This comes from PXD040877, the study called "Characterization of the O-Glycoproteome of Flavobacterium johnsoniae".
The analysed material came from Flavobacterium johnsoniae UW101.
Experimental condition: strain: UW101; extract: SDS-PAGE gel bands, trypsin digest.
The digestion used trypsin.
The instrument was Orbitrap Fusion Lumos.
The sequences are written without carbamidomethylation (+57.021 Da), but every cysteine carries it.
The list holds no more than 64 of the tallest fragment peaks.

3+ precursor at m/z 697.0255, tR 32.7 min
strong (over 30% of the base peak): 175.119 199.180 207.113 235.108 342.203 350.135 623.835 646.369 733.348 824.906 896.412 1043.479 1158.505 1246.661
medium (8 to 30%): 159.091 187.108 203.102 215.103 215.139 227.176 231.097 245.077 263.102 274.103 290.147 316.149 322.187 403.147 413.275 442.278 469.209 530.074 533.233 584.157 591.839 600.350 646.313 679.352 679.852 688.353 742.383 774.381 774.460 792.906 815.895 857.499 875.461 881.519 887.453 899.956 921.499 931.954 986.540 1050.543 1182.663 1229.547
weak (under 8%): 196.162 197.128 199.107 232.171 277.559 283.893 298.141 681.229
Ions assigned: 175.119 y1; 442.278 y4; 646.369 y6; 774.460 y7; 921.499 y8; 1050.543 y9; 1246.661 y11; 623.835 y11++; 688.353 y12++; 774.381 y14++; 824.906 y15++; 931.954 y17++; 227.176 b2; 342.203 b3; 857.499 y8-CH4SO; 986.540 y9-CH4SO; 1182.663 y11-CH4SO; 591.839 y11-CH4SO++; 679.352 y12-H2O++; 742.383 y14-CH4SO++; 792.906 y15-CH4SO++; 899.956 y17-CH4SO++; 815.895 b15-NH3++; 199.180 a2; 274.103 int. TGD; 298.141 int. DVT-H2O; 316.149 int. DVT; 403.147 int. TGDE
Call: IIDVTGDEPVEM(+15.99)KGFVPAR
Estimated confidence: firm, 99%
PTMs: oxidation on M12; Explained intensity: 48%; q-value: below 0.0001; Protein: 2,3,4,5-tetrahydropyridine-2,6-dicarboxylate N-succinyltransferase (Fjoh_2524, A5FGW7); Protein positions: 204-222; Taxon: Flavobacterium johnsoniae; Residues the ladder does not order: G6-D7, P9-V10, G14-F15, V16-A18
Likely also present: YADFYSINEDR (2+, m/z 696.81): 235.108 b2; 290.147 y2; 350.135 b3; 533.233 y4; 646.313 y5; 733.348 y6; 896.412 y7; 1043.479 y8; 1158.505 y9; 1229.547 y10